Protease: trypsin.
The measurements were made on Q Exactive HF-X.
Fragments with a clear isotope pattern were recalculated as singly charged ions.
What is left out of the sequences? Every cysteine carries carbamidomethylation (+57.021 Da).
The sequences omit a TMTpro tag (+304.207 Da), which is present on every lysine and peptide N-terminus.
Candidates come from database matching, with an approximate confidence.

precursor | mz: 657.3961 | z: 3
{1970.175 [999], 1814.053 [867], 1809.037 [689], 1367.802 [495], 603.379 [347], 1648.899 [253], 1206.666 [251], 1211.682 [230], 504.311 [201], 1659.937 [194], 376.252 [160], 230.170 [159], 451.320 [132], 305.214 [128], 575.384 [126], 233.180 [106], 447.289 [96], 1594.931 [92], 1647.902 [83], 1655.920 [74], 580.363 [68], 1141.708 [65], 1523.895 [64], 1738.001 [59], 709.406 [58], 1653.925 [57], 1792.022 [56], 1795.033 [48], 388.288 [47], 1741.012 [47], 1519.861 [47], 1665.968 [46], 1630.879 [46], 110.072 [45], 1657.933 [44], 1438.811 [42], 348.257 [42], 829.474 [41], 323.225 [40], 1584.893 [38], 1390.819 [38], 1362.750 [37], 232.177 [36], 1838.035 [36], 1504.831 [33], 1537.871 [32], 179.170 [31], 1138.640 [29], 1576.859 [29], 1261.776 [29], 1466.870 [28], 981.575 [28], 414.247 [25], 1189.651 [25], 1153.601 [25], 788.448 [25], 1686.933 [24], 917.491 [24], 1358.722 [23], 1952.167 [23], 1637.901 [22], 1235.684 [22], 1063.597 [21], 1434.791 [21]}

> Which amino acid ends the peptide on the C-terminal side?
That is lysine (K).

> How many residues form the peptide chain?
Number of residues: 10.

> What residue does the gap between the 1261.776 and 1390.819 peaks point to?
Delta = 129.043; match: glutamate (E) (residue mass 129.043).

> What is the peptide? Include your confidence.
{"AAGVPEKEEK": "99%"}

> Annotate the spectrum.
1970.18 prec | 1367.80 y6 | 603.38 b4 | 504.31 b3 | 376.25 b1 | 451.32 y1 | 305.21 cleaved tag | 575.38 a4 | 447.29 b2 | 1594.93 y9 | 580.36 y2 | 1141.71 y4 | 1523.90 y8 | 709.41 y3 | 1519.86 b9 | 348.26 a1 | 829.47 b6 | 1390.82 b8 | 1261.78 b7 | 1466.87 y7 | 788.45 PEKE internal | 917.49 PEKEE internal

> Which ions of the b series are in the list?
b1, b2, b3, b4, b6, b7, b8 and b9.

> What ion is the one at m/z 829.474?
m/z 829.474 represents b6, namely the first 6 residues (AAGVPE), charge 1+.